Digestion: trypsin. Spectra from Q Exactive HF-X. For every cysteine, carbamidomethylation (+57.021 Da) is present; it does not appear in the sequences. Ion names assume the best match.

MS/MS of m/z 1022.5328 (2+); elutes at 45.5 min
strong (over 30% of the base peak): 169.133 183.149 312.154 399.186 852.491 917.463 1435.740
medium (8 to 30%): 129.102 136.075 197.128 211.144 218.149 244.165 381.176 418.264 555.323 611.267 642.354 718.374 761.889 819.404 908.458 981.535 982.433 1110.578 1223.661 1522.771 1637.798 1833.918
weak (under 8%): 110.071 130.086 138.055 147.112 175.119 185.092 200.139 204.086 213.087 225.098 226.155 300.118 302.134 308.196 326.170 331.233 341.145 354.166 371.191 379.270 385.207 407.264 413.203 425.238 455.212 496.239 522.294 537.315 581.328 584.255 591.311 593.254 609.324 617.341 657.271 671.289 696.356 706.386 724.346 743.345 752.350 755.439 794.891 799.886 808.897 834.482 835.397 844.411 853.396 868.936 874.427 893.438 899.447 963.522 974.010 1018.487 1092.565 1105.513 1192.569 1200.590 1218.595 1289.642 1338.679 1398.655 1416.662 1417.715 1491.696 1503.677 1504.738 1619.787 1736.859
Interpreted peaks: {"110.071": "imm(H)", "129.102": "y1-H2O", "130.086": "y1-NH3", "147.112": "y1", "169.133": "int PV-CO", "183.149": "a2", "185.092": "int SP", "197.128": "int PV", "200.139": "y2-H2O", "211.144": "b2", "213.087": "int PD", "218.149": "y2", "225.098": "int SH", "300.118": "int DSP", "302.134": "int VDS", "308.196": "b3", "312.154": "int PVD", "326.170": "int PDL", "331.233": "y3", "379.270": "a4", "399.186": "int PVDS", "407.264": "b4", "413.203": "int SPDL", "418.264": "y4", "425.238": "int IPVD", "455.212": "int PDLE", "496.239": "int PVDSP", "522.294": "b5", "537.315": "y5-H2O", "555.323": "y5", "581.328": "a6", "584.255": "int PDLEE", "591.311": "b6-H2O", "609.324": "b6", "611.267": "int PVDSPD", "642.354": "y6", "718.374": "y13(2+)", "755.439": "y7", "761.889": "y14(2+)", "819.404": "y15(2+)", "834.482": "y8-H2O", "852.491": "y8", "868.936": "y16(2+)", "908.458": "y17-H2O(2+)", "917.463": "y17(2+)", "963.522": "y9-H2O", "974.010": "y18(2+)", "981.535": "y9", "1092.565": "y10-H2O", "1110.578": "y10", "1192.569": "b11", "1223.661": "y11", "1338.679": "y12", "1435.740": "y13", "1522.771": "y14", "1619.787": "y15-H2O", "1637.798": "y15", "1736.859": "y16", "1833.918": "y17"}
What it could be: {"PIPVDSPDLEEPLSHSIAK": "99%"}
Elemental formula: C91H146N22O31
Calculated mass: 2043.0524 Da
Error: -0.7 ppm
Neutral mass: 2043.051 Da
Order not shown by the fragments: none